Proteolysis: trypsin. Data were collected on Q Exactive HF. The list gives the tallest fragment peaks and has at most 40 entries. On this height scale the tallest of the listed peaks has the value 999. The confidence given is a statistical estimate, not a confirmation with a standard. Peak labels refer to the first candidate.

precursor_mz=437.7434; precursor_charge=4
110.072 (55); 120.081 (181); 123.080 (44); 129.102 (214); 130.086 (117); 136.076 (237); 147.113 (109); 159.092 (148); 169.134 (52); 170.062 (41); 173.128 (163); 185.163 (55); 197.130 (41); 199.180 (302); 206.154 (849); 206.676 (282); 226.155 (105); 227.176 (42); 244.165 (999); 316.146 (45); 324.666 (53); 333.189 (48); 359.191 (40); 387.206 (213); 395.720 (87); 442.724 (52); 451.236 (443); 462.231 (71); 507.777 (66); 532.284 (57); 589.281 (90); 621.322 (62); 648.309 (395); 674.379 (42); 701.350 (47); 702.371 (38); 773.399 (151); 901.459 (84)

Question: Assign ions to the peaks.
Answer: y1 +K at 147.113 | y2 +P at 244.165 | y3 +D at 359.191 | y5 +VY at 621.322 | b5 at 589.281 | b6 +I at 702.371 | b7 +A at 773.399 | b7++ at 387.206 | b8 +Q at 901.459 | b8++ at 451.236 | b9++ +I at 507.777 | y1-H2O at 129.102 | y1-NH3 at 130.086 | y2-H2O at 226.155 | b8-NH3++ at 442.724 | a2 at 173.128 | int II-CO at 199.180 | int II at 227.176 | imm H at 110.072 | imm Y at 136.076

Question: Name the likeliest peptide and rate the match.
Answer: SLNHHIAQIIVYDPK (firm)

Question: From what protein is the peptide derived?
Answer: Large ribosomal subunit protein uL18 (rpl18, Q9HH80), residues 40 to 54.